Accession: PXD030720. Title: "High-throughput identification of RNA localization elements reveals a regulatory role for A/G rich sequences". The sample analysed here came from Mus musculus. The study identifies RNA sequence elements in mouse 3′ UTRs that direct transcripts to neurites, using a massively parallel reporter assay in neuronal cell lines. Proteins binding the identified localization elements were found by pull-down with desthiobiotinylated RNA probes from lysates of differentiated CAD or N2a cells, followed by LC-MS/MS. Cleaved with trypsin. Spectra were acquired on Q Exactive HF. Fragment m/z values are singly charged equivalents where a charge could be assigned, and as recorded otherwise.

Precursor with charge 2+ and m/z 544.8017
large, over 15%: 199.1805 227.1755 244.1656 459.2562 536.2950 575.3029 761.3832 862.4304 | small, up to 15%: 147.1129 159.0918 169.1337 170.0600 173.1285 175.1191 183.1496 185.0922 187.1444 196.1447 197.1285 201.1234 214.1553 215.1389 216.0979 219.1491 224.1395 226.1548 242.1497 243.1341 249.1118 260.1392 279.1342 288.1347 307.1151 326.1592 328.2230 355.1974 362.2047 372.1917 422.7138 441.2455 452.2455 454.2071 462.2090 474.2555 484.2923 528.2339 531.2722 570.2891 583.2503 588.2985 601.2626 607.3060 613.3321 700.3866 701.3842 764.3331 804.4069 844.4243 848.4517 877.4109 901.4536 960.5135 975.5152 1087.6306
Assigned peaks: 147.1129 -> y1 +K, 244.1656 -> y2 +P, 474.2555 -> y4 +TE, 575.3029 -> y5 +T, 761.3832 -> y6 +W, 862.4304 -> y7 +T, 975.5152 -> y8 +I, 227.1755 -> b2 +II, 328.2230 -> b3 +T, 226.1548 -> y2-H2O, 355.1974 -> y3-H2O, 372.1917 -> y6-H2O^2, 844.4243 -> y7-H2O, 422.7138 -> y7-H2O^2, 199.1805 -> a2, 536.2950 -> parent-NH3^2, 187.1444 -> internal-IT-CO, 197.1285 -> internal-IT-H2O, 215.1389 -> internal-IT, 260.1392 -> internal-TW-CO, 288.1347 -> internal-TW, 159.0918 -> imm W
Putative peptide: IITWTTEPK
P(correct): 0.99
PTMs: none; Molecular formula: C51H81N11O15; Monoisotopic mass: 1087.5914 Da; Precursor error: -2.3 ppm; Matched intensity: 64%; Bond coverage: 7 of 8; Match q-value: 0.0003; Protein match: CLIP-associating protein 1 (Clasp1, Q80TV8); Residues: 1024-1032; Observed mass: 1087.589 Da